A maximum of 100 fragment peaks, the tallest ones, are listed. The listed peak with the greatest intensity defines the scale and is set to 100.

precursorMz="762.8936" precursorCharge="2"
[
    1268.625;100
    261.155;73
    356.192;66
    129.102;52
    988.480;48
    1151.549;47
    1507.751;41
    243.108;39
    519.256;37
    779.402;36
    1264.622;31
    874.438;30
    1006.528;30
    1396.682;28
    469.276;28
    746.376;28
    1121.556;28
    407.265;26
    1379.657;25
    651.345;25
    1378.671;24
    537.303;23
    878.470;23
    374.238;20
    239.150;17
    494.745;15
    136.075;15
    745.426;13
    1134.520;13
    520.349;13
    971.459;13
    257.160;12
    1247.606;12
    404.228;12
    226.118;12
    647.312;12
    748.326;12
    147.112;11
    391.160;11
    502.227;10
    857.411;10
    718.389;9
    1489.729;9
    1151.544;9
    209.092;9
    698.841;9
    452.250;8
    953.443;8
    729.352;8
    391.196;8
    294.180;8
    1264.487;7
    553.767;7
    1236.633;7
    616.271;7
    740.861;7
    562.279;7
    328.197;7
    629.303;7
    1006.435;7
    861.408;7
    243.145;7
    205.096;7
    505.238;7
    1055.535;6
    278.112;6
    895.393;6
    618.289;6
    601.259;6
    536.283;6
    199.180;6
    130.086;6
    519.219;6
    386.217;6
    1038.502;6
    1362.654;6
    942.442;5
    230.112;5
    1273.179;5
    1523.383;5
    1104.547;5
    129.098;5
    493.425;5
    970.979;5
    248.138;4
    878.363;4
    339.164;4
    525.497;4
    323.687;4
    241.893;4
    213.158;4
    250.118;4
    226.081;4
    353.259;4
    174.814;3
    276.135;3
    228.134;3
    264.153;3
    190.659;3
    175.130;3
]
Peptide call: KQFDQVQNYINK - 0.99
Modifications: none
Calculated mass: 1523.7732 Da
Mass error: -0.4 ppm
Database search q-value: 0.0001
Protein: Putative aldehyde dehydrogenase (SAV2122, Q99SD6)
Residues: 325-336
Organism: Staphylococcus aureus
Observed mass: 1523.773 Da
Order not fixed by the main ion series: none
Fragment matches: [(129.10, "y1-H2O"), (130.09, "y1-NH3"), (136.08, "immonium Y"), (147.11, "y1"), (228.13, "int. QV"), (239.15, "b2-H2O"), (243.11, "int. QN"), (243.15, "y2-H2O"), (248.14, "int. QF-CO"), (250.12, "int. NY-CO"), (257.16, "b2"), (261.16, "y2"), (276.14, "int. QF"), (278.11, "int. NY"), (356.19, "int. QVQ"), (374.24, "y3"), (386.22, "b3-H2O"), (391.16, "int. QFD"), (391.20, "int. NYI"), (404.23, "b3"), (494.75, "b8++"), (502.23, "b4-NH3"), (505.24, "int. VQNY"), (519.22, "int. QFDQ"), (519.26, "b4"), (537.30, "y4"), (629.30, "b5-H2O"), (647.31, "b5"), (651.35, "y5"), (698.84, "y11++"), (718.39, "a6"), (729.35, "b6-NH3"), (746.38, "b6"), (779.40, "y6"), (857.41, "b7-NH3"), (874.44, "b7"), (878.47, "y7"), (971.46, "b8-NH3"), (988.48, "b8"), (1006.53, "y8"), (1121.56, "y9"), (1134.52, "b9-NH3"), (1151.55, "b9"), (1236.63, "a10"), (1247.61, "b10-NH3"), (1264.62, "b10"), (1268.63, "y10"), (1378.67, "b11"), (1379.66, "y11-NH3"), (1396.68, "y11")]

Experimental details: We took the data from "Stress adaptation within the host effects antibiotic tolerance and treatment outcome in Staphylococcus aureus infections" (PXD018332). Species sampled: Staphylococcus aureus. Conditions of this sample: extract: insoluble protein fraction, trypsin digest. The sample was digested using trypsin. Mass spectrometer used: Q Exactive.